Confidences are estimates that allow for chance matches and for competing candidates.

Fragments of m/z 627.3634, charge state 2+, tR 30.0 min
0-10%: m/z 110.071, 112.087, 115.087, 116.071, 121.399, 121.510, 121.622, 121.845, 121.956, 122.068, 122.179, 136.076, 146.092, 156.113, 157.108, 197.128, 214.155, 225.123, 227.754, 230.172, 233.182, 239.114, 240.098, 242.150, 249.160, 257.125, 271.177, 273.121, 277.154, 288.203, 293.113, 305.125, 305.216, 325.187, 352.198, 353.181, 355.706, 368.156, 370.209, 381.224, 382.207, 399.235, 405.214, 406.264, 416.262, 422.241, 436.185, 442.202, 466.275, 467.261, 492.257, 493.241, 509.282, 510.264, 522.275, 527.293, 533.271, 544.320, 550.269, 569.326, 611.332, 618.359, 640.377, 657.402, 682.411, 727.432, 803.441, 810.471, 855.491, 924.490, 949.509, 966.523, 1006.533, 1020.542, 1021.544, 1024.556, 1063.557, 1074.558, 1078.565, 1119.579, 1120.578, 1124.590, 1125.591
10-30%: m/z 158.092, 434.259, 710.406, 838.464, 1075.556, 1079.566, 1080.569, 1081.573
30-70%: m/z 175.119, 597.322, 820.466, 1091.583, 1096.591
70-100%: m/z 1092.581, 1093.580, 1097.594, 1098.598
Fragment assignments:
- y1+ +R, 175.119
- y2+ +L, 288.203
- y3+ +Q, 416.262
- y4+ +Q, 544.320
- y5+ +I, 657.402
- y6+ +Y, 820.466
- b1+ +(+304.21)-E, 434.259
- b2+ +Y, 597.322
- b3+ +I, 710.406
- b4+ +Q, 838.464
- b5+ +Q, 966.523
- y1-H2O+, 157.108
- y1-NH3+, 158.092
- y2-NH3+, 271.177
- y3-NH3+, 399.235
- y4-NH3+, 527.293
- y5-NH3+, 640.377
- y6-NH3+, 803.441
- a1+, 406.264
- a2+, 569.326
- a3+, 682.411
- a4+, 810.471
- precursor-H2O++, 618.359
- internal IQQ, 370.209
- internal YIQ, 405.214
- internal YIQQ, 533.271
- imm R-NH3, 112.087
- imm Y, 136.076
- whole tag, 305.216
Matches:
  (+304.21)-EYIQQLR, probability 80%
  (+304.21)-EYLQQLR, probability 20%
The sequence fits with Ile and with Leu.

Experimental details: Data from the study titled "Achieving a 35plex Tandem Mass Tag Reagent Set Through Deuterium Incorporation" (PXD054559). Source organism: Homo sapiens. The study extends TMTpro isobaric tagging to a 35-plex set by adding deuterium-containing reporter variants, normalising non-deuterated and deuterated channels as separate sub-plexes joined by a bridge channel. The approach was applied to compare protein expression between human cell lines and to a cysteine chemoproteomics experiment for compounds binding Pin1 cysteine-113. Conditions of this sample: material: cells. Cleavage enzyme: trypsin. Fragmented by HCD.